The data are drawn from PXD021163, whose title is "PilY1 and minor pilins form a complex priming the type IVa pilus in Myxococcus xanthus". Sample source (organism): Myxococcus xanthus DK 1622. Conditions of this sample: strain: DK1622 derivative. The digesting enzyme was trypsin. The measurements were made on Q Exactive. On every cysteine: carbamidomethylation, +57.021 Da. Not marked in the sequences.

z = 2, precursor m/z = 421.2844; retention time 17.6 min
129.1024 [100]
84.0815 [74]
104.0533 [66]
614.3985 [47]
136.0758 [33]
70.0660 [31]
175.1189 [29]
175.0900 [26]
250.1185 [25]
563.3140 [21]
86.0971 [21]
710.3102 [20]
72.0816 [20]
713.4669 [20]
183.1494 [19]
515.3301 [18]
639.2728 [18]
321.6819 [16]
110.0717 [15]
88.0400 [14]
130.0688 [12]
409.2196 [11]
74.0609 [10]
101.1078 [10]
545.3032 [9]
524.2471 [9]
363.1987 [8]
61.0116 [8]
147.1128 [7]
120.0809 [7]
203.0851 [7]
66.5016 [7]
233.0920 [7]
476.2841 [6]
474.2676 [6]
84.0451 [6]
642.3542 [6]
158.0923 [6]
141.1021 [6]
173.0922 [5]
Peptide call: KVVGALVR, very high, 99%
Bonds covered: 4 of 7
From protein: Adventurous gliding motility protein AgmK (agmK, Q1D2V1)
Taxon: Myxococcus xanthus
Order not fixed by the main ion series: G4-V7
What each peak is:
129.1024 [100] <unknown>
84.0815 [74] <immonium K-NH3>
104.0533 [66] <unknown>
614.3985 [47] <y6>
136.0758 [33] <unknown>
70.0660 [31] <unknown>
175.1189 [29] <y1>
175.0900 [26] <unknown>
250.1185 [25] <unknown>
563.3140 [21] <unknown>
86.0971 [21] <immonium L/I>
710.3102 [20] <unknown>
72.0816 [20] <immonium V>
713.4669 [20] <y7>
183.1494 [19] <unknown>
515.3301 [18] <y5>
639.2728 [18] <unknown>
321.6819 [16] <unknown>
110.0717 [15] <unknown>
88.0400 [14] <unknown>
130.0688 [12] <unknown>
409.2196 [11] <unknown>
74.0609 [10] <unknown>
101.1078 [10] <a1>
545.3032 [9] <unknown>
524.2471 [9] <unknown>
363.1987 [8] <unknown>
61.0116 [8] <unknown>
147.1128 [7] <unknown>
120.0809 [7] <unknown>
203.0851 [7] <unknown>
66.5016 [7] <unknown>
233.0920 [7] <unknown>
476.2841 [6] <unknown>
474.2676 [6] <unknown>
84.0451 [6] <unknown>
642.3542 [6] <unknown>
158.0923 [6] <y1-NH3>
141.1021 [6] <unknown>
173.0922 [5] <unknown>
Likely interfering peptide: MADDSFR (2+), giving 203.0851: b2; 409.2196: y3; 524.2471: y4; 639.2728: y5; 710.3102: y6